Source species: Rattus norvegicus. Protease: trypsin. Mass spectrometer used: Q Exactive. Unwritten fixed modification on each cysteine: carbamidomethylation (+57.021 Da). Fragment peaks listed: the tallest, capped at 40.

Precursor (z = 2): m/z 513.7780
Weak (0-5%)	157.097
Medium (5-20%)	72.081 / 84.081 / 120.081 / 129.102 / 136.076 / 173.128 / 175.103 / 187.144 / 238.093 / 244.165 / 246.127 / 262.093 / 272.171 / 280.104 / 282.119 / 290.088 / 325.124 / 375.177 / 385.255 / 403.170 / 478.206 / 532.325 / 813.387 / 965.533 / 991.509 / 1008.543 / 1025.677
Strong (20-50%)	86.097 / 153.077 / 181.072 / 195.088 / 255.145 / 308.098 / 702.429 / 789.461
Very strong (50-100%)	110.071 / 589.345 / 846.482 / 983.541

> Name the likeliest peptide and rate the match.
1) [+43.0058]-HGSLGFLPR (90%)

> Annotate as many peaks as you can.
86.097 is imm. L/I | 110.071 is imm. H | 120.081 is imm. F | 153.077 is a(1) | 181.072 is b(1) | 238.093 is b(2) | 255.145 is y(2)-NH3 | 272.171 is y(2) | 325.124 is b(3) | 385.255 is y(3) | 532.325 is y(4) | 589.345 is y(5) | 702.429 is y(6) | 789.461 is y(7) | 846.482 is y(8)

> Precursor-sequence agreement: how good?
The mass error is +0.8 ppm, as the calculated m/z is 513.7776.

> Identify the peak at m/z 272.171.
m/z 272.171 is y(2): the last 2 residues (PR), charge 1+.

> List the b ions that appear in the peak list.
b1, b2 and b3.